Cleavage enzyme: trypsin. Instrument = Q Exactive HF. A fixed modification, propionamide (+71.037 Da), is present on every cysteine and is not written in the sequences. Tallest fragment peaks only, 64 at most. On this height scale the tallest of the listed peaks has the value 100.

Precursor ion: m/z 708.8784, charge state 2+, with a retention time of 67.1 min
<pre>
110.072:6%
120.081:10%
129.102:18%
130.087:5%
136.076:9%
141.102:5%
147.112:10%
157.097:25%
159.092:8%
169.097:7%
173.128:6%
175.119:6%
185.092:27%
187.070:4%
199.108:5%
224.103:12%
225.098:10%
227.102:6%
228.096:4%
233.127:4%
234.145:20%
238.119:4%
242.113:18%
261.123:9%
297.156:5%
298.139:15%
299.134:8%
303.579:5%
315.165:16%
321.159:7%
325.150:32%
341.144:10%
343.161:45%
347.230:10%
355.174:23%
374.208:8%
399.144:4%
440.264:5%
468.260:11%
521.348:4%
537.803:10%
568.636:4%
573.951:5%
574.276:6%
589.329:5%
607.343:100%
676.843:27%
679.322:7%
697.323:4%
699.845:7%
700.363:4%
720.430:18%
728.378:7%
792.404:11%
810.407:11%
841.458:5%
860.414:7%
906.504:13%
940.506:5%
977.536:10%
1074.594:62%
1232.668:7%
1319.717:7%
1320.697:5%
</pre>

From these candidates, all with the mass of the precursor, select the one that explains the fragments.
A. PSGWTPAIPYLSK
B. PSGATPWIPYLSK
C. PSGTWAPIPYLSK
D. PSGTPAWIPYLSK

The peptide is PSGTPAWIPYLSK (D). Matched b and y ion counts: 11 for A, 12 for B, 14 for C and 16 for D.

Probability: 99%
Ions assigned: y1-H2O at 129.102; y1-NH3 at 130.087; Imm-Y at 136.076; internal PA-CO at 141.102; y1 at 147.112; a2 at 157.097; Imm-W at 159.092; internal PA at 169.097; b2 at 185.092; internal TP at 199.108; b3-H2O at 224.103; internal PY-CO at 233.127; y2 at 234.145; b3 at 242.113; internal PY at 261.123; a4 at 315.165; b4-H2O at 325.150; b4 at 343.161; y3 at 347.230; internal PAW at 355.174; internal IPY at 374.208; internal PAWI at 468.260; y9^2 at 537.803; y5-H2O at 589.329; y5 at 607.343; b7-H2O at 679.322; b7 at 697.323; prec-NH3^2 at 700.363; y6 at 720.430; internal PAWIPY at 728.378; b8-H2O at 792.404; b8 at 810.407; y7 at 906.504; y8 at 977.536; y9 at 1074.594; y11 at 1232.668; y12 at 1319.717